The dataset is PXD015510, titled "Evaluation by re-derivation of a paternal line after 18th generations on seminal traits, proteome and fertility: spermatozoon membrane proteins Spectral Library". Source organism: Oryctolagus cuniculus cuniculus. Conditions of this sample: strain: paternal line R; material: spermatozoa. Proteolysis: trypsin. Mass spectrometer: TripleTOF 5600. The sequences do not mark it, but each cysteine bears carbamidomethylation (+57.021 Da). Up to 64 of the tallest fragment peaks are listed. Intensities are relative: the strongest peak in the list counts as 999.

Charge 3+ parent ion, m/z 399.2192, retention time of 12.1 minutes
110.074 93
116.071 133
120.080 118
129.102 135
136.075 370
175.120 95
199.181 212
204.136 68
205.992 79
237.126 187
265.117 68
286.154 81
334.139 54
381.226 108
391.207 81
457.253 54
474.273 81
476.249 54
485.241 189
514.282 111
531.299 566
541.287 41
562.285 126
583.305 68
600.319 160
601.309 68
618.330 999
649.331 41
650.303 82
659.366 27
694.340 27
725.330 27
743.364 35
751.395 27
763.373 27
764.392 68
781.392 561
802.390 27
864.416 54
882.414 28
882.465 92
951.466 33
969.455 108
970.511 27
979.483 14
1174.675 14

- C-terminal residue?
  Arginine, written R.

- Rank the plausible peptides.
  {"IISTYSGGNKR": "confident, 99%"}

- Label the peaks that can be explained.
  618.33 = y6, 531.30 = y5, 781.39 = y7, 136.08 = immonium Y, 199.18 = a2, 485.24 = y9²⁺, 600.32 = y6-H2O, 514.28 = y5-NH3, 175.12 = y1, 391.21 = y7²⁺, 474.27 = y4, 601.31 = y6-NH3, 265.12 = internal-TY, 457.25 = y4-NH3, 864.42 = y8-H2O, 951.47 = y9-H2O, 763.37 = y7-H2O

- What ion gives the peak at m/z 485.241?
  The peak at m/z 485.241 belongs to y9²⁺, i.e. the last 9 residues (STYSGGNKR), charge 2+.

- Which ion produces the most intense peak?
  What appears at m/z 618.330 is y6, namely the last 6 residues (SGGNKR), charge 1+.